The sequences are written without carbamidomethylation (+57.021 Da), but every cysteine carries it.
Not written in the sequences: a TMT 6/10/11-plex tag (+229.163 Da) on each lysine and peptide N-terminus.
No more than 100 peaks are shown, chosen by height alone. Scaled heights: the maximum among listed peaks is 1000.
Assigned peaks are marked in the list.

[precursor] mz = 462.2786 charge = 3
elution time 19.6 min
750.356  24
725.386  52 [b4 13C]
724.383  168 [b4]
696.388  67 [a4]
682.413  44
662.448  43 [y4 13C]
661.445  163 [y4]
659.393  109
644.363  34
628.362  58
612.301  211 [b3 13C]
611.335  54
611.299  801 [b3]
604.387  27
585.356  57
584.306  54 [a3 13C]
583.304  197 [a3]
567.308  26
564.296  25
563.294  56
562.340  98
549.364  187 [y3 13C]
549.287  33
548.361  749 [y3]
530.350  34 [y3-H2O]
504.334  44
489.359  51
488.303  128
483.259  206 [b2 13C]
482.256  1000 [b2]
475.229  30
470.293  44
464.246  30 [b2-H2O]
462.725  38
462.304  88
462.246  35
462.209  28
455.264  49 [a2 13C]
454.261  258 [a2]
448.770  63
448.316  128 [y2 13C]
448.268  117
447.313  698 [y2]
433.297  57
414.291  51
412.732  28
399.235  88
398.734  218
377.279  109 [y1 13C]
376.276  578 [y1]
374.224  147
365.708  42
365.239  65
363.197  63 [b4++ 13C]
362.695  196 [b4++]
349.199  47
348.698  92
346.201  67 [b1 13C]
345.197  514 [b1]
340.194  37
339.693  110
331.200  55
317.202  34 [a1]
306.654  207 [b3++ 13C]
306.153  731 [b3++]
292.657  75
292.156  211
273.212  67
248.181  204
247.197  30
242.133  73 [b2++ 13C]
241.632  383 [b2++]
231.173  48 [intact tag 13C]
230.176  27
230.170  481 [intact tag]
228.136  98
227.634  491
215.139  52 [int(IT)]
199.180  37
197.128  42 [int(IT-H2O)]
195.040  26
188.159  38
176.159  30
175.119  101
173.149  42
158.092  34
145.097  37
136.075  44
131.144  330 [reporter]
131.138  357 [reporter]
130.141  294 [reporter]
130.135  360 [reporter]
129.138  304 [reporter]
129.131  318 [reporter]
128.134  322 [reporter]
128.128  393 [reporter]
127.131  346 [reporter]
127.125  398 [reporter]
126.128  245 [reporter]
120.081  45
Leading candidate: DHELITAK [99%]
Chemical formula: C56[13C]8H107N13[15N]2O18
Precursor error: +0.9 ppm
Matched intensity: 76%
Bonds covered: 7 of 7
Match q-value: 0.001

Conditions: Sample: Rattus norvegicus. The protein sample was treated with trypsin for digestion. Spectra were recorded on Orbitrap Fusion using HCD fragmentation.